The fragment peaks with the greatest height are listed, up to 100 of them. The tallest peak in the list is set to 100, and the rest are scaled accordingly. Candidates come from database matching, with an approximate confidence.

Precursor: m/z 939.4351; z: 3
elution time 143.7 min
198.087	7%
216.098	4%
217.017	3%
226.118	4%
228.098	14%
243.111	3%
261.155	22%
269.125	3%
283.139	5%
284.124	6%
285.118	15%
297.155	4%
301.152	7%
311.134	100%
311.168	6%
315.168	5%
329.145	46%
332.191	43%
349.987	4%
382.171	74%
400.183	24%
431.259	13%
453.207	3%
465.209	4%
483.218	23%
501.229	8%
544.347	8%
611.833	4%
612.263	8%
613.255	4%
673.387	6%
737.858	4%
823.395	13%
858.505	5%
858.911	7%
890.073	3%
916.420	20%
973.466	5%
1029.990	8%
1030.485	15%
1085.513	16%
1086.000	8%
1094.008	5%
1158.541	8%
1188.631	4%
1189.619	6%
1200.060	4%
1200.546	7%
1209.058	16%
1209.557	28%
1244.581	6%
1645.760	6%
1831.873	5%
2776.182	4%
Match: [+42.0106]-ANTATEQNIDAGNGNDSNEGKELVANK [0.99]
PTMs: acetylation on the N-terminus
Molecular formula: C112H182N36O49
Intensity explained: 86%
Peak annotations: [(311.134, "b3-H2O"), (382.171, "b4-H2O"), (329.145, "b3"), (332.191, "y3"), (1209.557, "y23^2 iso1"), (400.183, "b4"), (483.218, "b5-H2O"), (261.155, "y2"), (916.420, "y18^2"), (1085.513, "y21-NH3^2"), (1209.058, "y23^2"), (1030.485, "y20^2 iso1"), (228.098, "b2"), (431.259, "y4"), (823.395, "y16^2"), (1029.990, "y20^2"), (501.229, "b5"), (1158.541, "y22^2"), (544.347, "y5"), (612.263, "b6-H2O"), (198.087, "internal-NT-H2O"), (858.911, "y17^2"), (1200.546, "y23-NH3^2"), (301.152, "a3"), (673.387, "y6"), (1645.760, "y16"), (1244.581, "y24^2"), (315.168, "y3-NH3"), (858.505, "y8"), (1094.008, "y21^2"), (737.858, "y14^2"), (1188.631, "y11"), (216.098, "internal-NT"), (613.255, "b6-NH3"), (1200.060, "y23-H2O^2")]

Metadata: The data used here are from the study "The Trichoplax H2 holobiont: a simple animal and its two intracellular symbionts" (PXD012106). The sample derives from Trichoplax sp. H2. Metaproteomics of whole Trichoplax H2 animals hosting two intracellular bacterial symbionts. Pooled samples of 10 or 30 individuals were analysed to characterise symbiont physiology. No experimental contrast between conditions is designed. Sample details: material: whole animals. Digestion: trypsin. Fragmentation: HCD; instrument: Q Exactive.